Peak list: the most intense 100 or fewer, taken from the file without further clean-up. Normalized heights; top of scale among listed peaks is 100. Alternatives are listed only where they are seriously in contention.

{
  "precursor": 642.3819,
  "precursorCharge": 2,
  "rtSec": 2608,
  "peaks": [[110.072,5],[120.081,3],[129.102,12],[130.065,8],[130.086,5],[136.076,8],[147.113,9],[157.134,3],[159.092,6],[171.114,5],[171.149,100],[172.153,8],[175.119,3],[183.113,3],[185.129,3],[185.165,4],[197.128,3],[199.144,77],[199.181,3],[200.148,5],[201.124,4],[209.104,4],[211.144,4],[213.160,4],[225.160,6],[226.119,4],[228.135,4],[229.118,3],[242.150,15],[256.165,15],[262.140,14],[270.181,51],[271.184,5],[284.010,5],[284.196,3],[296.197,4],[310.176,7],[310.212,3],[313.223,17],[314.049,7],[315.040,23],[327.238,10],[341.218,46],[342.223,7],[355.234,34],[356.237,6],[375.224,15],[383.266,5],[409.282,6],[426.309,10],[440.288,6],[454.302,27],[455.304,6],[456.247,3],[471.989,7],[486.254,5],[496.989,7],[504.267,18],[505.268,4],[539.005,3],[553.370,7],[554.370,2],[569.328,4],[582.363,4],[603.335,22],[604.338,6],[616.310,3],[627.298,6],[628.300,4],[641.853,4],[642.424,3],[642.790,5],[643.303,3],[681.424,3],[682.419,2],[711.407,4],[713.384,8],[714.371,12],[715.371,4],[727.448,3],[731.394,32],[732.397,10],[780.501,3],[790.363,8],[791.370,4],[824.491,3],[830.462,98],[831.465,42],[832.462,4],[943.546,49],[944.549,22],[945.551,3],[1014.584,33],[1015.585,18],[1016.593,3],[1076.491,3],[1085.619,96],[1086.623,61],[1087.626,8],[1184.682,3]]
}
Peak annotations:
y1: 147.113
y2: 262.140
y3: 375.224
y4: 504.267
y5: 603.335
y6: 731.394
y7: 830.462
y8: 943.546
y9: 1014.584
y10: 1085.619
y11: 1184.682
b2: 199.144
b3: 270.181
b4: 341.218
b5: 454.302
b6: 553.370
b7: 681.424
b8: 780.501
y1-H2O: 129.102
y1-NH3: 130.086
y4-H2O: 486.254
y6-H2O: 713.384
y6-NH3: 714.371
a2: 171.149
a4: 313.223
a5: 426.309
int(AI-CO): 157.134
int(VA): 171.114
int(AI): 185.129
int(IV-CO): 185.165
int(VE-CO): 201.124
int(IV): 213.160
int(VQ): 228.135
int(VE): 229.118
int(VAA): 242.150
int(AAI): 256.165
int(AIV): 284.196
int(VAAI): 355.234
int(IVQV): 440.288
int(VQVE): 456.247
a2 iso1: 172.153
b2 iso1: 200.148
b3 iso1: 271.184
b4 iso1: 342.223
int(VAAI) iso1: 356.237
b5 iso1: 455.304
y4 iso1: 505.268
b6 iso1: 554.370
y5 iso1: 604.338
y6-NH3 iso1: 715.371
y6 iso1: 732.397
y7 iso1: 831.465
y7 iso2: 832.462
y8 iso1: 944.549
y8 iso2: 945.551
y9 iso1: 1015.585
y9 iso2: 1016.593
y10 iso1: 1086.623
y10 iso2: 1087.626
Best candidate: VVAAIVQVEIDK, confident
Calculated monoisotopic mass: 1282.7497 Da | Error: -0.3 ppm | Source protein: Solute carrier family 15 member 1 (SLC15A1, P46059) | Residues: 373-384 | Organism: Homo sapiens | Order not shown by the fragments: none

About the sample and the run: Sample organism: Homo sapiens. Fragmentation by HCD.